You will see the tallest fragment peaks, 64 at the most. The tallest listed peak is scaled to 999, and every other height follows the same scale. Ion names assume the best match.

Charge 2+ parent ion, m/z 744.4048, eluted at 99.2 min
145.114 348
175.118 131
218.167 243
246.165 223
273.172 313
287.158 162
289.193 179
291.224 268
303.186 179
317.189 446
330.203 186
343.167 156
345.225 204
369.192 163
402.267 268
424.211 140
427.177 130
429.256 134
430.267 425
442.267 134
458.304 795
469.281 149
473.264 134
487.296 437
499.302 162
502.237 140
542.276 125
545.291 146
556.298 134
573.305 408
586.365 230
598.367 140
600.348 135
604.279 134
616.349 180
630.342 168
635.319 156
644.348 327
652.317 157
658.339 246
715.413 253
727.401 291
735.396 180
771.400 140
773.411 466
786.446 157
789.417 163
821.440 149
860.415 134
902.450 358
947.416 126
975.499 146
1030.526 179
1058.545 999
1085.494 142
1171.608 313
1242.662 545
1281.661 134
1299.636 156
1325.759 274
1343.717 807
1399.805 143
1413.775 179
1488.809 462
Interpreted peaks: y_1 175.12; y_3 345.23; y_4 458.30; y_7 773.41; y_8 902.45; y_10 1058.55; y_11 1171.61; y_12 1242.66; b_2 317.19; b_4 487.30; b_5 586.37; b_6 715.41; b_7 786.45; b_9 1030.53; y_5-NH3 556.30; b_4-H2O 469.28; a_2 289.19; precursor-H2O²⁺ 735.40
Proposed peptide: (+144.10)-TALGVEAEDLGLR
Conf.: confident
Mods: an iTRAQ 4-plex tag on the N-terminus | Calculated monoisotopic mass: 1486.8113 Da | Bond coverage: 10 of 12 | Source protein: Glutamate synthase large subunit (DN052_03995, A0A2W1KSB4) | Organism: Acidithiobacillus ferrooxidans

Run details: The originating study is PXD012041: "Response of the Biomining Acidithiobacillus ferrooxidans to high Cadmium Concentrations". Sample origin: Acidithiobacillus ferrooxidans ATCC 53993. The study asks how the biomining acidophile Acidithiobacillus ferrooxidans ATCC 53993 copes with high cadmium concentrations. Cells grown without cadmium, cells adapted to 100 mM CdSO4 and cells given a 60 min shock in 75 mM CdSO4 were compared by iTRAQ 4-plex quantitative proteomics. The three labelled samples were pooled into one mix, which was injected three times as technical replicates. The sample: strain: ATCC 53993; material: cells; itraq mix: control (114), adapted to 100 mM CdSO4 (115), 60 min shock in 75 mM CdSO4 (116). The proteins had been digested by trypsin. Spectra were acquired on TripleTOF 5600.